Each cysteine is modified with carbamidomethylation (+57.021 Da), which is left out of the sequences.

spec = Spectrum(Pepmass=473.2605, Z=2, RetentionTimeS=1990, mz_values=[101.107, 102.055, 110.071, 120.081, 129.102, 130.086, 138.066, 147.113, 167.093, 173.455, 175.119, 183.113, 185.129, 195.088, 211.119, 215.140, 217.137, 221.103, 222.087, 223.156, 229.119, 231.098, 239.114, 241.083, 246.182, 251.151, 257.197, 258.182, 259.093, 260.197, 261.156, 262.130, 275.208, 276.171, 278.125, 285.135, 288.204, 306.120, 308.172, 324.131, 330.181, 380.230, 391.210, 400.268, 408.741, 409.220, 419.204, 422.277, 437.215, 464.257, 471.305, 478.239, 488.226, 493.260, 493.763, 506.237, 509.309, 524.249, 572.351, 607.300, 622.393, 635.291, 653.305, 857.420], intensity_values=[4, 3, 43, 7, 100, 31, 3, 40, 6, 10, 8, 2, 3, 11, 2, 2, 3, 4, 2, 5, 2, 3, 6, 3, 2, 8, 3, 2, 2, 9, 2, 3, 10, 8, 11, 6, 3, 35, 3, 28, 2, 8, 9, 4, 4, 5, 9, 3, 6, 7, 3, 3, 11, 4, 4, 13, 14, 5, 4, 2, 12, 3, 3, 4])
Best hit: EGHLSFKK
ID confidence: almost certain, 99%
Calculated mass: 944.5080 Da | Precursor error: -1.6 ppm | Share of listed intensity explained: 75% | Bonds covered: 7 of 7 | Source protein: Endonuclease GajA/Old nuclease/RecF-like AAA domain-containing protein (HMPREF0397_1965, D5RFI0) | Species: Fusobacterium nucleatum | Precursor neutral mass: 944.506 Da | Order not fixed by the main ion series: none
Peak assignments: 147.11 is y1+, 275.21 is y2+, 422.28 is y3+, 509.31 is y4+, 622.39 is y5+, 380.23 is y6++, 408.74 is y7++, 324.13 is b3+, 437.22 is b4+, 524.25 is b5+, 129.10 is y1-H2O+, 130.09 is y1-NH3+, 257.20 is y2-H2O+, 258.18 is y2-NH3+, 306.12 is b3-H2O+, 419.20 is b4-H2O+, 506.24 is b5-H2O+, 653.31 is b6-H2O+, 102.06 is a1+, 409.22 is a4+, 464.26 is parent-H2O++, 167.09 is int. GH-CO, 195.09 is int. GH, 223.16 is int. HL-CO, 251.15 is int. HL, 276.17 is int. FK, 308.17 is int. GHL, 101.11 is immonium K, 110.07 is immonium H, 120.08 is immonium F

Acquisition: In terms of species, the sample is from Fusobacterium nucleatum subsp. nucleatum ATCC 23726. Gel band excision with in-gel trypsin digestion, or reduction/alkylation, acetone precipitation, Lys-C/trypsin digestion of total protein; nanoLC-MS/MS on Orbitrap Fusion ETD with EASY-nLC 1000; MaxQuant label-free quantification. Conditions of this sample: strain: ATCC 23726; material: cells; genome: NZ_CP028109.1. The proteins underwent trypsin digestion. Instrument: Orbitrap Fusion; fragmentation: HCD.